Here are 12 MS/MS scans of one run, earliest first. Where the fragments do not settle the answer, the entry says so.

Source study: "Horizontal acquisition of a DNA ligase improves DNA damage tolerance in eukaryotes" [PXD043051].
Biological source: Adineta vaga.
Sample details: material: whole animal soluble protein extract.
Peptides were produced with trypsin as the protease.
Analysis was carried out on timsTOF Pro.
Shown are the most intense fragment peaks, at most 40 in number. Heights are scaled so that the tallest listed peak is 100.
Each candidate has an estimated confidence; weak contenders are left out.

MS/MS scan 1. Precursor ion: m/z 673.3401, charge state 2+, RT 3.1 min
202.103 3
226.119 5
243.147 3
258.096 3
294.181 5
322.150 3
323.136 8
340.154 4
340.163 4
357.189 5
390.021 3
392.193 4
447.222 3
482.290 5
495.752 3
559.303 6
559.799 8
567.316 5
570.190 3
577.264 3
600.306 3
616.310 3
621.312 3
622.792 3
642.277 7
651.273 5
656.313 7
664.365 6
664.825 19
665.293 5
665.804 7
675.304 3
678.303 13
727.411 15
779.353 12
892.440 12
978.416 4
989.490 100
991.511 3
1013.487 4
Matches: unidentified

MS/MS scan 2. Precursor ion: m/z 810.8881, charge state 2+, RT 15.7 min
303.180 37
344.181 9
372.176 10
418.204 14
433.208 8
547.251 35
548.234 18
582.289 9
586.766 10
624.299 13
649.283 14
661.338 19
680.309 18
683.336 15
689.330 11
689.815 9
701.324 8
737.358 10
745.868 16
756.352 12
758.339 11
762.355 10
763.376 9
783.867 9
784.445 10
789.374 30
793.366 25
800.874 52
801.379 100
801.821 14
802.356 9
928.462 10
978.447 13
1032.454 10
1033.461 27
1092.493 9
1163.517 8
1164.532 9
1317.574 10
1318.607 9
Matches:
1. KVTEANSELTN(deam)EER	strong
Interpreted peaks: y(4) 548.234; y(5) 649.283; y(8) 978.447; y(6) 762.355; y(9) 1092.493; y(10) 1163.517; y(3) 433.208

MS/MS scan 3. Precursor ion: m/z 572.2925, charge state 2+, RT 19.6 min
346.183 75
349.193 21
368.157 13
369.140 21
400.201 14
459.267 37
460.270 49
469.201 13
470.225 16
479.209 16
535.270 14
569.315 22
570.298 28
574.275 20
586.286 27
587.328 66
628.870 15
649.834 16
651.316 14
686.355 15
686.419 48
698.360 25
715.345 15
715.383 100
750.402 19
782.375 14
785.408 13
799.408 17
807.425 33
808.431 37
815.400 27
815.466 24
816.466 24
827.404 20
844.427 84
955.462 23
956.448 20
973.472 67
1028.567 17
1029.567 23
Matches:
1. GLEQ(deam)QQLGNR	very strong
Interpreted peaks: y(6) 715.383; y(7) 844.427; y(3) 346.183; y(8) 973.472; y(5) 587.328; y(4) 459.267; y(5)-NH3 570.298; y(6)-NH3 698.360; y(8)-H2O 955.462; y(8)-NH3 956.448; y(7)-NH3 827.404; y(9)-NH3^2 535.270

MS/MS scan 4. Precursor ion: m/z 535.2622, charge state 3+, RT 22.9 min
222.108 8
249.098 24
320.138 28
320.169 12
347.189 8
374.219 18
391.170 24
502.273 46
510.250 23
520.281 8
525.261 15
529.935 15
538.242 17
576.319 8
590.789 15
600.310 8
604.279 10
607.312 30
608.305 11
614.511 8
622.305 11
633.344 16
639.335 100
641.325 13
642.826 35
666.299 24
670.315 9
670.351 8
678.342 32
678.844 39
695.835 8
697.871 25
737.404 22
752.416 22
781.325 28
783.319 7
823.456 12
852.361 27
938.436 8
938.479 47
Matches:
1. (pyro)-EHAAFQDAIHQAQR	moderate
Interpreted peaks: y(5) 639.335; y(8) 938.479; y(4) 502.273; y(12)^2 M+1 678.844; y(11)^2 642.826; y(12)^2 678.342; y(10)^2 607.312; b(7) 781.325; b(3) 320.138; b(8) 852.361; b(6) 666.299; b(2) 249.098; b(4) 391.170; a(5) 510.250; y(6) 752.416; y(3) 374.219; b(5) 538.242; y(9)-NH3^2 525.261; y(5)^2 320.169; y(7) 823.456; y(5)-NH3 622.305

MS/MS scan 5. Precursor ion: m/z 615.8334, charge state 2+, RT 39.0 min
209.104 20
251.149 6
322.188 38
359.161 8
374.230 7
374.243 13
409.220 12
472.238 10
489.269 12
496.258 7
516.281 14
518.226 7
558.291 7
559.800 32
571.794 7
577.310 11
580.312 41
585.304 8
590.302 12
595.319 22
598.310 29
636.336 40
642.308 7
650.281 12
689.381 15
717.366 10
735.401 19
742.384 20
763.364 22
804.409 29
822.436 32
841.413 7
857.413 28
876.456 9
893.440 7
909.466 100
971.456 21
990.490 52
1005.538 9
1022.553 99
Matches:
1. AHLSSVFDNIK	moderate
Interpreted peaks: y(8) 909.466; y(9) 1022.553; y(10)^2 580.312; y(5) 636.336; b(3) 322.188; y(7) 822.436; b(8) 857.413; b(6) 595.319; b(9) 971.456; b(2) 209.104; b(7) 742.384; y(6) 735.401; y(3) 374.243; y(4) 489.269; b(4) 409.220; b(6)-H2O 577.310; y(4)-NH3 472.238; y(9)-NH3 1005.538; b(5) 496.258; y(10)-NH3^2 571.794; internal HL 251.149

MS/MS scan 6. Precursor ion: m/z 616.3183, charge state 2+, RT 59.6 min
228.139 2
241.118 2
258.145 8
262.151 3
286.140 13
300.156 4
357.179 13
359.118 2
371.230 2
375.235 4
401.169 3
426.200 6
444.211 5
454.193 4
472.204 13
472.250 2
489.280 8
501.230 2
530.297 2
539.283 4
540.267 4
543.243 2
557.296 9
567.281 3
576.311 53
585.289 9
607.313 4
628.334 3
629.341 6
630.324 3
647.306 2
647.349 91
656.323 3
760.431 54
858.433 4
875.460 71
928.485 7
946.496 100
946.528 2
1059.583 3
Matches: unassigned

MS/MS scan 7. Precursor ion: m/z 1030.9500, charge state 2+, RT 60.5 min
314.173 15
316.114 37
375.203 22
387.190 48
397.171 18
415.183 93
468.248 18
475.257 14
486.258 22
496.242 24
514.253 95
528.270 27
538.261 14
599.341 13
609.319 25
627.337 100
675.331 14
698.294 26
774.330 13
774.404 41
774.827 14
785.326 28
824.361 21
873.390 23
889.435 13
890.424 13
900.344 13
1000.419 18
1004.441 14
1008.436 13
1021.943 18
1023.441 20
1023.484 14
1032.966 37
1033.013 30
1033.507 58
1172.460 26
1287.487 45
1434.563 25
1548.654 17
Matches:
1. EADVVLFDN(deam)GTNSC(cam)YEAR	moderate
2. EADVVLFDNGTN(deam)SC(cam)YEAR	very weak
The doubt is over which residue is modified.
Interpreted peaks (first sequence): b(6) 627.337; b(5) 514.253; b(4) 415.183; a(4) 387.190; y(11) 1287.487; b(7) 774.404; b(3) 316.114; y(6) 785.326; y(10) 1172.460; y(5) 698.294; y(12) 1434.563; b(6)-H2O 609.319; b(5)-H2O 496.242; y(15)^2 873.390; a(5) 486.258; y(3) 375.203; b(4)-H2O 397.171; y(8) 1000.419; precursor-H2O^2 1021.943; internal DVV 314.173; b(9) 1004.441; y(13)^2 M+1 774.827; internal VLFD 475.257; y(4) 538.261; b(8) 889.435; a(6) 599.341; y(13)^2 774.330

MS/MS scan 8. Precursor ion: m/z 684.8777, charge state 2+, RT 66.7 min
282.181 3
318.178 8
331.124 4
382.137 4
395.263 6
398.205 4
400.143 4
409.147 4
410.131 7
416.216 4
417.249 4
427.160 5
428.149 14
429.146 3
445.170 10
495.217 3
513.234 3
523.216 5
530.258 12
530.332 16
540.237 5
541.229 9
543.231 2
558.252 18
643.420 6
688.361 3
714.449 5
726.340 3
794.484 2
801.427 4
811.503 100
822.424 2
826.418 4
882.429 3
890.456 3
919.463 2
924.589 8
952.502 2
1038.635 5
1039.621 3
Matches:
1. N(deam)GGTNIPAILVGNK	strong
Interpreted peaks: y(8) 811.503; b(6) 558.252; y(5) 530.332; b(5)-NH3 428.149; a(6) 530.258; b(5) 445.170; b(6)-NH3 541.229; y(3) 318.178; y(9) 924.589; internal IPAI 395.263; y(6) 643.420; y(10) 1038.635; b(5)-H2O 427.160; b(6)-H2O 540.237; y(7) 714.449; b(4) 331.124; y(4) 417.249; internal IPA 282.181; b(8) 726.340; b(10) 952.502; y(8)-NH3 794.484

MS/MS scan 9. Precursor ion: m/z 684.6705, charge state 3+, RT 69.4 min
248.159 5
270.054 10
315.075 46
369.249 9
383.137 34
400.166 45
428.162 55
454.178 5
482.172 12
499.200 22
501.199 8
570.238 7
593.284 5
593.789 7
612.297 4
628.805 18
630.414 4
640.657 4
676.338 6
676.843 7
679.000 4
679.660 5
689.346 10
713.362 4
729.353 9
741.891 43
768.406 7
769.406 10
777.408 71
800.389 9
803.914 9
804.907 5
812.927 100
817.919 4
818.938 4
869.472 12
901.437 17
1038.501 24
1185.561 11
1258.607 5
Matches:
1. C(pyrocam)GNIAAILAFHTATNHETK	moderate
Interpreted peaks: y(15)^2 812.927; y(14)^2 777.408; b(4) 428.162; b(3) 315.075; a(4) 400.166; y(13)^2 741.891; y(9) 1038.501; b(5) 499.200; y(11)^2 628.805; y(8) 901.437; b(5)-NH3 482.172; y(16)^2 869.472; y(10) 1185.561; y(15)-H2O^2 803.914; y(7) 800.389; internal IAAI 369.249; y(6) 729.353; y(14)-H2O^2 768.406; b(6) 570.238; y(10)^2 M+1 593.789; y(12)-NH3^2 676.843; y(12)-H2O^2 676.338; y(2) 248.159; y(10)^2 593.284; precursor-NH3^3 679.000

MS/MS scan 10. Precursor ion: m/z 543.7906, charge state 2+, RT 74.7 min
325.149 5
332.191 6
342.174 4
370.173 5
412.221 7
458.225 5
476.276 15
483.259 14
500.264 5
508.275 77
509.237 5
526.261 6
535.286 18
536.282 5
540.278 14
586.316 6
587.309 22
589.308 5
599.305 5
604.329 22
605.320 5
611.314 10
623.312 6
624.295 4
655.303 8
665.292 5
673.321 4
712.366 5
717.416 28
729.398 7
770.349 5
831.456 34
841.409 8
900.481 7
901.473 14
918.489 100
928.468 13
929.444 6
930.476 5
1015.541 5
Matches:
1. APSNLQTEVK	very strong
Interpreted peaks: y(8) 918.489; y(9)^2 508.275; y(7) 831.456; y(6) 717.416; y(5)-NH3 587.309; y(5) 604.329; precursor-NH3^2 535.286; y(4) 476.276; b(5) 483.259; internal PSNLQ 540.278; y(8)-NH3 901.473; b(6) 611.314; b(8) 841.409; y(8)-H2O 900.481; internal PSNL 412.221; y(5)-H2O 586.316; b(4) 370.173; internal QTEV 458.225; b(7) 712.366; y(9) 1015.541

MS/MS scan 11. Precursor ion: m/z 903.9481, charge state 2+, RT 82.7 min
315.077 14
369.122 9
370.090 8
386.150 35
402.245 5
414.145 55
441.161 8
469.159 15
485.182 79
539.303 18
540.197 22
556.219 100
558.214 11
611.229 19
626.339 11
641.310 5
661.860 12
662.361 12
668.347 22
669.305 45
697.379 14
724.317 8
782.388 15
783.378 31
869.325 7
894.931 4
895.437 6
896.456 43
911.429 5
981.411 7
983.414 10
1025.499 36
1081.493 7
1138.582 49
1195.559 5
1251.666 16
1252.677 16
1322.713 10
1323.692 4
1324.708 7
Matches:
1. C(cam)GN(-nh3)VAAILELDEHLNR	moderate
Interpreted peaks: b(6) 556.219; b(5) 485.182; b(4) 414.145; y(9) 1138.582; b(7) 669.305; y(7) 896.456; y(8) 1025.499; a(4) 386.150; y(6) 783.378; y(5) 668.347; y(4) 539.303; y(10) M+1 1252.677; y(10) 1251.666; b(8) 782.388; y(12)^2 697.379; b(3) 315.077; y(11)^2 661.860; y(11)^2 M+1 662.361; y(10)^2 626.339; y(11) 1322.713; precursor-NH3^2 895.437; y(3) 402.245; b(9) 911.429; a(7) 641.310; precursor-H2O^2 894.931

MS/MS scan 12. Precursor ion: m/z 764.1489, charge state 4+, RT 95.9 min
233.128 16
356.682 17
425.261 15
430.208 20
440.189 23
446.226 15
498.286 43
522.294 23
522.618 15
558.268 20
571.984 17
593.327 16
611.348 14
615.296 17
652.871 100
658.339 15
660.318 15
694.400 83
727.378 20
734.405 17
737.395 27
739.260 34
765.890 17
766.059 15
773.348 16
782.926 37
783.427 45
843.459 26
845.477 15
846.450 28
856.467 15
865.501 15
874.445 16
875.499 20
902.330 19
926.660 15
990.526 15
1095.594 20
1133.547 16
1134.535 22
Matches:
1. TIDFHLFEEPLFPYPLTE(me)ALPASVHR	very weak
Interpreted peaks: y(12)^2 652.871; y(14)^2 M+1 783.427; y(4) 498.286; y(14)^2 782.926; a(7) 846.450; y(14)^3 522.294; b(6) 727.378; b(10)^2 615.296; y(13)^2 734.405; b(7) 874.445; y(15)^2 856.467